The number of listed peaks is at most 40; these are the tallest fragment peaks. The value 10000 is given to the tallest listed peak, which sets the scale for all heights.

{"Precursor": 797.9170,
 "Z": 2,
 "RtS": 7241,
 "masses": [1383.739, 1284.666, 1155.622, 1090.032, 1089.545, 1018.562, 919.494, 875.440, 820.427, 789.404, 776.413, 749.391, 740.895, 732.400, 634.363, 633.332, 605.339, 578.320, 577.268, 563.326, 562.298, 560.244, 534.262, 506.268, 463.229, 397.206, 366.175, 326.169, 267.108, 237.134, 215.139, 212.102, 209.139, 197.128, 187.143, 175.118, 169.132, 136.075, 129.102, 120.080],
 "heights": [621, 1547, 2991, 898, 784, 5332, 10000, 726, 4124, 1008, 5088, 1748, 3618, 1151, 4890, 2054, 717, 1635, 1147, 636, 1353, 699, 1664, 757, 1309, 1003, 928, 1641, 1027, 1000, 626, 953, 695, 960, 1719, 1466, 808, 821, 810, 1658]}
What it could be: {"(carb)-APVEHVVADAGAFLR": "99%"}
Modified residues: carbamylation on the N-terminus
Chemical formula: C71H111N21O21
From protein: RNA-binding protein NOB1 (NOB1, Q9ULX3)
Residues: 2-16
Observed mass: 1593.819 Da
Peaks accounted for:
175.118 → y1
563.326 → y5
634.363 → y6
749.391 → y7
820.427 → y8
919.494 → y9
1018.562 → y10
1155.622 → y11
578.320 → y11++
1284.666 → y12
1383.739 → y13
740.895 → y14++
212.102 → b2
577.268 → b5
789.404 → precursor-NH3++
169.132 → PV-CO internal
197.128 → PV internal
209.139 → HV-CO internal
237.134 → HV internal
267.108 → EH internal
326.169 → PVE internal
366.175 → VEH internal
463.229 → PVEH internal
562.298 → PVEHV internal
120.080 → immonium F

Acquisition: The origin of the sample is Homo sapiens. Peptides were produced with trypsin as the protease. Which fragmentation method? HCD.